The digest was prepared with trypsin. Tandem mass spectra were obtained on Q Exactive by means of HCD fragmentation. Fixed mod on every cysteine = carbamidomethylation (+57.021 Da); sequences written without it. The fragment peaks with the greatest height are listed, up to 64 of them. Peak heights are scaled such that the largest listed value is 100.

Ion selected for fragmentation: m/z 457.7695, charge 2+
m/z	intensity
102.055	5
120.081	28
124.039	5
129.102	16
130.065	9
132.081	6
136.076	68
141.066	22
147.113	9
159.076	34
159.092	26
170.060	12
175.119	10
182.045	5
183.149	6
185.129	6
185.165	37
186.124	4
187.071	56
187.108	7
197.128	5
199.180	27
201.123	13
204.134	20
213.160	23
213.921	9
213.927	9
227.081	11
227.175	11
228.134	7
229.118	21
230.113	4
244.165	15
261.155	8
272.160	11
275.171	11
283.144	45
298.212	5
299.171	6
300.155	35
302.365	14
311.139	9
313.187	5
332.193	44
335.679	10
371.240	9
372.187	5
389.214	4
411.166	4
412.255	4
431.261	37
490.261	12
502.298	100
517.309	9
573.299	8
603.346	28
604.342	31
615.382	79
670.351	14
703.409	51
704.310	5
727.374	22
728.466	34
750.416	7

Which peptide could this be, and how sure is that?
GEIIAVGAGK, 99%

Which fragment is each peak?
502.30: y_6 | 615.38: y_7 | 187.07: b_2 | 332.19: y_4 | 431.26: y_5 | 300.16: b_3 | 159.08: a_2 | 728.47: y_8 | 204.13: y_2 | 129.10: y_1-H2O | 272.16: a_3 | 275.17: y_3 | 147.11: y_1 | 228.13: internal AVG | 750.42: b_9-H2O | 187.11: y_2-NH3 | 299.17: internal AVGA | 298.21: internal IIA | 102.06: immonium E | 186.12: y_2-H2O

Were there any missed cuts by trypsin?
Zero.

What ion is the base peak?
What appears at m/z 502.298 is y_6, namely the last 6 residues (AVGAGK), charge 1+.